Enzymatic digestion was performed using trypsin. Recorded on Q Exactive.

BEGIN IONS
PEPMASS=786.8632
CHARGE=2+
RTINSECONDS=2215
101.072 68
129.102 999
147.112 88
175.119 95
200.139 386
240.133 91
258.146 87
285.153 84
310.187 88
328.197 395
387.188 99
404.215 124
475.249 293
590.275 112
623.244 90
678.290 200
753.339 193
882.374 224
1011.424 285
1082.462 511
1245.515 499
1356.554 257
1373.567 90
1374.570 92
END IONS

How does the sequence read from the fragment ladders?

The precursor ion at m/z 786.8632 carries charge 2+, so its neutral mass is 1571.712 Da.

y series read C-terminus first; origin at water plus a proton (19.018):
y1 147.112: +128.094 = K
y3 404.215: +257.103 = maybe A + W, or C(+57.02) + P, or E + Q; order not shown
y4 475.249: +71.034 = A
y5 590.275: +115.026 = D
y6 753.339: +163.064 = Y
y7 882.374: +129.035 = E
y8 1011.424: +129.050 = maybe E
y9 1082.462: +71.038 = A
y10 1245.515: +163.053 = Y
y11 1373.567: +128.052 = Q
What is left from the last y ion to MH+: 199.15 = an unassigned stretch

b ions, from the N-terminus, starting at a proton (1.007):
b2 200.139: +199.132 = maybe A + K; order not shown
b3 328.197: +128.058 = Q

Partial sequence: [199.132]QYA[129.050]EYDA[257.103]K.

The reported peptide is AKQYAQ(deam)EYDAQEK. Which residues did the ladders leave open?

The gap of 199.132 is AK, calculated 199.132.
The gap of 129.050 is Q(deam), calculated 129.043.
The gap of 257.103 is QE, calculated 257.101.
Calculated mass 1571.710 Da; observed 1571.712 Da.

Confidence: 99%
Annotated peaks:
m/z 101.072: Imm-Q
m/z 129.102: y1-H2O
m/z 147.112: y1
m/z 200.139: b2
m/z 258.146: y2-H2O
m/z 310.187: b3-H2O
m/z 328.197: b3
m/z 387.188: y3-NH3
m/z 404.215: y3
m/z 475.249: y4
m/z 590.275: y5
m/z 678.290: y11-H2O++
m/z 753.339: y6
m/z 882.374: y7
m/z 1011.424: y8
m/z 1082.462: y9
m/z 1245.515: y10
m/z 1356.554: y11-NH3
m/z 1373.567: y11
m/z 1374.570: y11 13C